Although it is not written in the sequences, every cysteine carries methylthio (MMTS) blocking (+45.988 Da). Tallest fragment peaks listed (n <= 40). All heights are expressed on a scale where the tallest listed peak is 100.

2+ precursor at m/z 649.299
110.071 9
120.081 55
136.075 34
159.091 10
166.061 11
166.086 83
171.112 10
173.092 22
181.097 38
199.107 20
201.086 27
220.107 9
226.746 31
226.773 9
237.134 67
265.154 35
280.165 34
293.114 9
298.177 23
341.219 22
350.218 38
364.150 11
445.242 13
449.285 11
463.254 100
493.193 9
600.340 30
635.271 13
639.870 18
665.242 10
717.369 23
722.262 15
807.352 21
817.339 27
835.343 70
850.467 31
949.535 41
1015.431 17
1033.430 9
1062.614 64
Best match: AEYEGDGIPTVF
Match probability: 0.99
Other contenders: none
PTMs: none; Calculated mass: 1296.5874 Da; Intensity explained: 61%; Organism: Homo sapiens; Neutral mass: 1296.583 Da; Termini: one end was not made by the enzyme
Assignments: 463.25 (y(4)) | 166.09 (y(1)) | 835.34 (b(8)) | 120.08 (Imm-F) | 181.10 (int PT-H2O) | 265.15 (y(2)) | 280.17 (int PTV-H2O) | 136.08 (Imm-Y) | 817.34 (b(8)-H2O) | 201.09 (b(2)) | 298.18 (int PTV) | 173.09 (a(2)) | 807.35 (a(8)) | 199.11 (int PT) | 1015.43 (b(10)-H2O) | 722.26 (b(7)) | 445.24 (y(4)-H2O) | 364.15 (b(3)) | 171.11 (int GI) | 665.24 (b(6)) | 293.11 (int EY) | 493.19 (b(4))

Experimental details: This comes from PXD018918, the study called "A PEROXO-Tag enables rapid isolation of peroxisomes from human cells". Sample species: Homo sapiens. The study introduces a peroxisome-targeted 3XHA epitope tag (PEROXO-Tag) and an anti-HA immunoprecipitation workflow for rapid isolation of peroxisomes from HEK293T cells, characterised by proteomics. Sample conditions: strain: HEK293T; material: whole-cell lysate; extract: none (whole-cell digest); pool: Control-PEROXO and HA-PEROXO cells combined, high pH fractionated. Cleaved with trypsin. Instrument used: Q Exactive HF-X.